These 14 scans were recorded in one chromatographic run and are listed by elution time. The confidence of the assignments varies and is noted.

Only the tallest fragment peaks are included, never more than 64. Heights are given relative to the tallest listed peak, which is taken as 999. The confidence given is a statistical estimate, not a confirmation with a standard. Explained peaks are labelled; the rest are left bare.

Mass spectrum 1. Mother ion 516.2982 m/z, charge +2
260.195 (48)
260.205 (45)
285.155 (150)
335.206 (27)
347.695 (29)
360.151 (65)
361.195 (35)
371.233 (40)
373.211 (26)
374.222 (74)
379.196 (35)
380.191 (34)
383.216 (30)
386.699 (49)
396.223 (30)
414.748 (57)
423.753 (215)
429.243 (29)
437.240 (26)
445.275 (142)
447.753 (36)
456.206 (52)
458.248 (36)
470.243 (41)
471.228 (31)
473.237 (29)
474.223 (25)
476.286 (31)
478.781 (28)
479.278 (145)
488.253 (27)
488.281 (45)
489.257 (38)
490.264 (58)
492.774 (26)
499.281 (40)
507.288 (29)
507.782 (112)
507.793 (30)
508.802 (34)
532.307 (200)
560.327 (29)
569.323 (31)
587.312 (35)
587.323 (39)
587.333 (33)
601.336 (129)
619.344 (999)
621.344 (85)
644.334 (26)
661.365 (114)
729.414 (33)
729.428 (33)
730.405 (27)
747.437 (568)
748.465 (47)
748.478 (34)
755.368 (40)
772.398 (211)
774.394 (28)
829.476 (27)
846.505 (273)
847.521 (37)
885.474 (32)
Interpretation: no confident match

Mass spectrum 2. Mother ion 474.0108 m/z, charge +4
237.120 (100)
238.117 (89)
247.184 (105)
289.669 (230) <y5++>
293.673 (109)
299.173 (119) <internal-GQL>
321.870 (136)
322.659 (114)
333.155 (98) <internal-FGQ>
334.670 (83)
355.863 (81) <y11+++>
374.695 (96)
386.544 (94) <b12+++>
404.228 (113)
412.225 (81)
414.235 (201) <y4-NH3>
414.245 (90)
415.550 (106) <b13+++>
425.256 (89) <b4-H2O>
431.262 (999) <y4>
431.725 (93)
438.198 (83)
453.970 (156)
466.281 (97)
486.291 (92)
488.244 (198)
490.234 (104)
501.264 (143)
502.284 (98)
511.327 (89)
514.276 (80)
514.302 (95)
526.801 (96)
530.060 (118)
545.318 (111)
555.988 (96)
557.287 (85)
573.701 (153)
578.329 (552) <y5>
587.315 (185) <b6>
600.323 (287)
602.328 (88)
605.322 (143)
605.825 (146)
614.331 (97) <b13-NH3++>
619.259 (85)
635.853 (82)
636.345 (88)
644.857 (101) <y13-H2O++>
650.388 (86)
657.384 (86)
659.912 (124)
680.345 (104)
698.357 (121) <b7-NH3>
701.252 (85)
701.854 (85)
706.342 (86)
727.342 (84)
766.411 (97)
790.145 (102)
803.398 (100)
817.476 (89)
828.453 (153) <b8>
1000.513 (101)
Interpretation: QVKSSGQLKSGGSAFGQVK 90%
Elemental formula: C81H137N25O27; Backbone bonds with an ion: 6 of 18

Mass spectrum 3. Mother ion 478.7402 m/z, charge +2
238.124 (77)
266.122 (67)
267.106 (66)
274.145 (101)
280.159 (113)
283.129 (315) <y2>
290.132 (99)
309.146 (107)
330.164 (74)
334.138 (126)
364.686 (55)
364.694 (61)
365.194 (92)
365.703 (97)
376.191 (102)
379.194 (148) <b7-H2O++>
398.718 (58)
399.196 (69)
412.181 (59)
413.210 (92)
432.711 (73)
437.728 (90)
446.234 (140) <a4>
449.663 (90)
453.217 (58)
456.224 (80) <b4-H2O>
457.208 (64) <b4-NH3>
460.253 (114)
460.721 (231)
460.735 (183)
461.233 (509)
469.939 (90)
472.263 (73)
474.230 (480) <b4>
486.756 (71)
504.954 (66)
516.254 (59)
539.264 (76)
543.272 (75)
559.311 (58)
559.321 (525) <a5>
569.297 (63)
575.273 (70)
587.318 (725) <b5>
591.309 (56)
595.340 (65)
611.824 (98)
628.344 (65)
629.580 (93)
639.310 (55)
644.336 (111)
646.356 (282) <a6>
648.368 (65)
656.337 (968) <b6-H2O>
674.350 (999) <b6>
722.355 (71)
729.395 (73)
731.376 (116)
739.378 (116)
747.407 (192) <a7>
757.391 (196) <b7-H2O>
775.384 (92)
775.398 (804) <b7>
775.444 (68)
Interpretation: TRESLSTY 85%
Elemental formula: C40H65N11O16; Backbone bonds with an ion: 4 of 7; Taxon: Mus musculus

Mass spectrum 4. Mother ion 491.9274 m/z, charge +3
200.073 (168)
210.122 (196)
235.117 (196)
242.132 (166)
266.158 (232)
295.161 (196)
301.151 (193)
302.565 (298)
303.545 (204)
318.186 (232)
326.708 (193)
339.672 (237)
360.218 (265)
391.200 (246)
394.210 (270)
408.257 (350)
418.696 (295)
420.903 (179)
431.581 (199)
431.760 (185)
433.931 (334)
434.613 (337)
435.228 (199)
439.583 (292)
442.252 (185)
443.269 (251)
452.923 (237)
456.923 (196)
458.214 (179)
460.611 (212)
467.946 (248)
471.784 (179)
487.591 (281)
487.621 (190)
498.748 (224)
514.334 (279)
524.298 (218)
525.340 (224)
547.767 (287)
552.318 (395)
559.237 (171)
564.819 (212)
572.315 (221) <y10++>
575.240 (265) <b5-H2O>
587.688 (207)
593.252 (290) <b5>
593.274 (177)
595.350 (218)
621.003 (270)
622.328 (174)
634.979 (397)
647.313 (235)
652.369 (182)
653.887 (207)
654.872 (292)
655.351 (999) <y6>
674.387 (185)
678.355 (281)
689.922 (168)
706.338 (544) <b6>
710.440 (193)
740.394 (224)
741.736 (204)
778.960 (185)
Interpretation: SDKFDIIADGKKH 45%

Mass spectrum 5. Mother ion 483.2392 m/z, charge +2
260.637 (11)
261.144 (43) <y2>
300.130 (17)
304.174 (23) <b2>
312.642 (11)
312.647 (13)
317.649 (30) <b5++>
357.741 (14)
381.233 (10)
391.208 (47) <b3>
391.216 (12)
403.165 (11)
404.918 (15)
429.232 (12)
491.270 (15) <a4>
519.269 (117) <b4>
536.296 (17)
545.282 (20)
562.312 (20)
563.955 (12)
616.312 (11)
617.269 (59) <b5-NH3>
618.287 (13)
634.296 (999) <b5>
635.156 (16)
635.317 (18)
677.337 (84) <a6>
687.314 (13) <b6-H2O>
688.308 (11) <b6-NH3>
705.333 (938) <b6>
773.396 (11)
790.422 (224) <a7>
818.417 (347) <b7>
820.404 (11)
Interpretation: RFSQDALE 90%
Elemental formula: C41H64N12O15; Backbone bonds with an ion: 6 of 7; Taxon: Mus musculus

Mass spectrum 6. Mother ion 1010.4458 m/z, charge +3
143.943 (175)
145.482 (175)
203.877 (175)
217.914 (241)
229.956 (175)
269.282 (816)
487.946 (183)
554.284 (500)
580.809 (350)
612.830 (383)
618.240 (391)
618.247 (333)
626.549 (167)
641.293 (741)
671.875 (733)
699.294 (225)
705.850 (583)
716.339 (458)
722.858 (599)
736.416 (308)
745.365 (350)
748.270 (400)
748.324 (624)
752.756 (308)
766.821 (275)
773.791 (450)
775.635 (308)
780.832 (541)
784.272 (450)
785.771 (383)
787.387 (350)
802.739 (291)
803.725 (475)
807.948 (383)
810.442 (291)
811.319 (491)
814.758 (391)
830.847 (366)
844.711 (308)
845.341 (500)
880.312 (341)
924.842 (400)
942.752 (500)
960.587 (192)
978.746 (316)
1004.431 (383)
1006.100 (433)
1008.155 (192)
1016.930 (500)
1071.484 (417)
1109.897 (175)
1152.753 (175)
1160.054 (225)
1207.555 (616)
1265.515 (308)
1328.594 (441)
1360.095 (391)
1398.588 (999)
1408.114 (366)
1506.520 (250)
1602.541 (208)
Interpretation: not identified

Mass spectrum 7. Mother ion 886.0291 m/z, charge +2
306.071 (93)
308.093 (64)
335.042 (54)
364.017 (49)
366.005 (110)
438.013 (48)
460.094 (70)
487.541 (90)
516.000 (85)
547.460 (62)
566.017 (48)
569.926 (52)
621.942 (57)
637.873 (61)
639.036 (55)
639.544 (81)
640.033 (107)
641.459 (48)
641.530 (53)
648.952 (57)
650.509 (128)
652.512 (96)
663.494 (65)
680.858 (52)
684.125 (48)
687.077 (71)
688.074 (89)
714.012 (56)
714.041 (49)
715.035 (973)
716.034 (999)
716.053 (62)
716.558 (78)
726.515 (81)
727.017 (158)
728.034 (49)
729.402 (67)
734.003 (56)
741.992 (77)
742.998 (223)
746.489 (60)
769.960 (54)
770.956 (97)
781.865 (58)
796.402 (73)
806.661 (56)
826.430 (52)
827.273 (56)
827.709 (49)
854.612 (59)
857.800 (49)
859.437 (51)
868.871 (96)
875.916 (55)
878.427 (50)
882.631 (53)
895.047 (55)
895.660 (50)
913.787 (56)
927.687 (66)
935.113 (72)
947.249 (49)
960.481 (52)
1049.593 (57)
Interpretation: no confident match

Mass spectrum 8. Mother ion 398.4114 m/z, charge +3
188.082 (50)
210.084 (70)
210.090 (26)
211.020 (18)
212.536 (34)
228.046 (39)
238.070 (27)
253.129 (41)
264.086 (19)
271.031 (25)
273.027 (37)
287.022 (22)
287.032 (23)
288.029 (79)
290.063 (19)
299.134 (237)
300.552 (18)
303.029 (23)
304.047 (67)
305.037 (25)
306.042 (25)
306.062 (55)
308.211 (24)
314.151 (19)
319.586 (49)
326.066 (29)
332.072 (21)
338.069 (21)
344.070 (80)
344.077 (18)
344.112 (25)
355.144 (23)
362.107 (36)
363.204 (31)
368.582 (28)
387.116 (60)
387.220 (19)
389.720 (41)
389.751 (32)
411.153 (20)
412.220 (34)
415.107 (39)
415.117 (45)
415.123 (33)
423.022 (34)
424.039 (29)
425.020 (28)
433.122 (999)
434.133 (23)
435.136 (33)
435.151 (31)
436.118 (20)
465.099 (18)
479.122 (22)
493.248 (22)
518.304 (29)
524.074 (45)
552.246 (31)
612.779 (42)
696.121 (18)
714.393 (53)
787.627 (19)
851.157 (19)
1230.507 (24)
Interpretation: not identified

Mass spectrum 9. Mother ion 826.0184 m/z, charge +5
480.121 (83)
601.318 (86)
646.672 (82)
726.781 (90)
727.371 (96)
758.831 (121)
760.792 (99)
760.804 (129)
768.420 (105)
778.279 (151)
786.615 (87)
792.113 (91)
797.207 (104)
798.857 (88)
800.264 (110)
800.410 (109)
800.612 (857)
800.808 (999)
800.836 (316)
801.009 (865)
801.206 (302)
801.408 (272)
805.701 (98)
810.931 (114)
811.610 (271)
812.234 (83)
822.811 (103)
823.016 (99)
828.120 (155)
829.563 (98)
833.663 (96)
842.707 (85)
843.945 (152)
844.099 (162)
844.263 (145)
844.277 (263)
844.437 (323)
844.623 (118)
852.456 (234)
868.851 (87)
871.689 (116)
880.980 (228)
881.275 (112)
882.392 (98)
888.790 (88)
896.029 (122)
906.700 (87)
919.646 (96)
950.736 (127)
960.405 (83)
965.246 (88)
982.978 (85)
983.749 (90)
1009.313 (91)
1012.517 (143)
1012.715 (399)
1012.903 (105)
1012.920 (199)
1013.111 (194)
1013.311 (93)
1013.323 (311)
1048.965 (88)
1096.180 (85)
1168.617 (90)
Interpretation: unknown

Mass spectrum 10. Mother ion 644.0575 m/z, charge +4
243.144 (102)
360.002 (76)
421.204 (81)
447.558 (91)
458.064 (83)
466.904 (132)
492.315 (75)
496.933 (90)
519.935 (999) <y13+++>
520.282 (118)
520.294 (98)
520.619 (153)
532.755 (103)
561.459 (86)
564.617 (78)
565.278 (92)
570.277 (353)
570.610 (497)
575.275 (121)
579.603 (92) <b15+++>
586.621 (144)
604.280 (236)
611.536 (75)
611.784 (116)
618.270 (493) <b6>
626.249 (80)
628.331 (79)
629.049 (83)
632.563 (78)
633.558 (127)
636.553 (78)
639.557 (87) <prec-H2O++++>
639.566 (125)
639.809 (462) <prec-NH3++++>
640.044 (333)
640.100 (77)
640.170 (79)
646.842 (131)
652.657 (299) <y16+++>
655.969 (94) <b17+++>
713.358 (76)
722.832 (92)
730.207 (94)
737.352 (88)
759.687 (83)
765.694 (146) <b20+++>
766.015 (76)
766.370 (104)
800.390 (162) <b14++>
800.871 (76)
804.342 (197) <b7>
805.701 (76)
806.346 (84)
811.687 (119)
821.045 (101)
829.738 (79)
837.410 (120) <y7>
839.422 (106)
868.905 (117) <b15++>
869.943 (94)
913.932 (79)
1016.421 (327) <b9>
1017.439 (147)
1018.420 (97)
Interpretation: SGMARDWPDARGIWHNDNKSFL 90%
Elemental formula: C113H165N35O33S; Backbone bonds with an ion: 7 of 21; Taxon: Mus musculus

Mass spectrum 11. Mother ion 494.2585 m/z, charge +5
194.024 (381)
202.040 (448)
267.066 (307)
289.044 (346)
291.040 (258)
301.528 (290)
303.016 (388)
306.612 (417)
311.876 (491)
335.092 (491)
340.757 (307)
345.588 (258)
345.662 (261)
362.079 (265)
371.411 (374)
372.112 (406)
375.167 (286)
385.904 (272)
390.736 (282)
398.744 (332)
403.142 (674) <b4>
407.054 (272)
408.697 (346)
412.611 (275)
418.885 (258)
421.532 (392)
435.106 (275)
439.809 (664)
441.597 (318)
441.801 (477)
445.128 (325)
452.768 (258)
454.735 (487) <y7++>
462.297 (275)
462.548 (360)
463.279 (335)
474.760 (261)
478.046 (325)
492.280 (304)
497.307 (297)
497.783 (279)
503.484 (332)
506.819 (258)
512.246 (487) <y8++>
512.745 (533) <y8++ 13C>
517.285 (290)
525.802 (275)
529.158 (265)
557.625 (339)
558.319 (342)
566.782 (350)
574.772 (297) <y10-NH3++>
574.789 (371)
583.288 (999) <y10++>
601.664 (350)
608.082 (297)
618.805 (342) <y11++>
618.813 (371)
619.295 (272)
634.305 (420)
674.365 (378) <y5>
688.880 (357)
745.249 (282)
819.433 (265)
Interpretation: SAEDIKKAIGAFAAADSFDHKKF 90%
Elemental formula: C112H171N29O34; Backbone bonds with an ion: 6 of 22; Taxon: Mus musculus

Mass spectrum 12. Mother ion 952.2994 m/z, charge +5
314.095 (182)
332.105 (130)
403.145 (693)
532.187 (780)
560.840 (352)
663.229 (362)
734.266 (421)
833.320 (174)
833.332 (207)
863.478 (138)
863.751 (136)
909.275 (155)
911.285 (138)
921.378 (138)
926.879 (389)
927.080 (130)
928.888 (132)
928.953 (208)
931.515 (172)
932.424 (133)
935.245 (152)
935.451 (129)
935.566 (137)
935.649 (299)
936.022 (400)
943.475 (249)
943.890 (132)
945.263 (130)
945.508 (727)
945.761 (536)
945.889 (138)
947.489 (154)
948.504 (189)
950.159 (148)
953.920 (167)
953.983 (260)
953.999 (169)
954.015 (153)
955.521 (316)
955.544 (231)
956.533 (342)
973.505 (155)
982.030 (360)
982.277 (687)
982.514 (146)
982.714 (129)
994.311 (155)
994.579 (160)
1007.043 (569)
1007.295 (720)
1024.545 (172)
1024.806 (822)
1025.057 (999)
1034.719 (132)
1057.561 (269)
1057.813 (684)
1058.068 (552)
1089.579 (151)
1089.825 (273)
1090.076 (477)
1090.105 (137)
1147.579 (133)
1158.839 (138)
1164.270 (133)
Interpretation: no confident match

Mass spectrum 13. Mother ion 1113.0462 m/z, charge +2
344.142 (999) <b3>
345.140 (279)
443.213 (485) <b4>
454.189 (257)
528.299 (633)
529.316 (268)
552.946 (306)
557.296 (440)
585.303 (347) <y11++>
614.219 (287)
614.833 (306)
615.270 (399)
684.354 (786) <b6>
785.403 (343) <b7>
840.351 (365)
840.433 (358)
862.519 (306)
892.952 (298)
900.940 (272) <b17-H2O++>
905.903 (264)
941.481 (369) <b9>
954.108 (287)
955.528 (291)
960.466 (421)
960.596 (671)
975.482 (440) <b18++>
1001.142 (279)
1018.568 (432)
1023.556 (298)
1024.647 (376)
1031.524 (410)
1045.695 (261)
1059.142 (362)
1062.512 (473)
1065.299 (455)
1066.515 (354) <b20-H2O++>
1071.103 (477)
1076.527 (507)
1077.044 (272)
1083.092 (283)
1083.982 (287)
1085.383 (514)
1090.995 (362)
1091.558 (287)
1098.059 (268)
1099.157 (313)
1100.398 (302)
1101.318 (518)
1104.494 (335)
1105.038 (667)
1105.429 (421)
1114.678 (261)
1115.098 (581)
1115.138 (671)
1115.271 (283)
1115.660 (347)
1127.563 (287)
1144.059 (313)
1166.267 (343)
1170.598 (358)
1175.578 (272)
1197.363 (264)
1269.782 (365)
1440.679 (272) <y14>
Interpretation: LDDVIQTGVDNPGHPFIMTVG 80%

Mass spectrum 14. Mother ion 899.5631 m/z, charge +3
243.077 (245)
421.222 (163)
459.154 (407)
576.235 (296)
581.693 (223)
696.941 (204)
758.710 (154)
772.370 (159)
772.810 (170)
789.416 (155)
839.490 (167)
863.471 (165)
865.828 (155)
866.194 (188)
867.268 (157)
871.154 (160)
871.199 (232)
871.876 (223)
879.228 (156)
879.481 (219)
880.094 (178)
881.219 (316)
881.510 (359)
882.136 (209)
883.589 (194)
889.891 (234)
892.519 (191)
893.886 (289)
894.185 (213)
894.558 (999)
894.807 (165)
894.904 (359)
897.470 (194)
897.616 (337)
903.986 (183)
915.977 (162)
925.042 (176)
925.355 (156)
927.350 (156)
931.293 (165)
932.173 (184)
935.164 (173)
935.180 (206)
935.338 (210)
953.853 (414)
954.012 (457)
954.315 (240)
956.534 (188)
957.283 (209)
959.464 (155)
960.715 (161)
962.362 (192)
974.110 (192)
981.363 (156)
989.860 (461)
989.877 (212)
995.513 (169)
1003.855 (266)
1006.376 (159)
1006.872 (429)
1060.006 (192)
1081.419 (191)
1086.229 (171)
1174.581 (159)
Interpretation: no reliable match

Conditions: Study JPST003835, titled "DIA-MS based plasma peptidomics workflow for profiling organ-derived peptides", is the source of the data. The sample analysed here came from Mus musculus. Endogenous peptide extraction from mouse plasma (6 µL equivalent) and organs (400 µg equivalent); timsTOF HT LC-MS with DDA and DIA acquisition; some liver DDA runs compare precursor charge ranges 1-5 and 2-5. Recorded for this sample: material: muscle; extract: endogenous peptide extract. Sample preparation did not include digestion with a protease. MS instrument: timsTOF HT.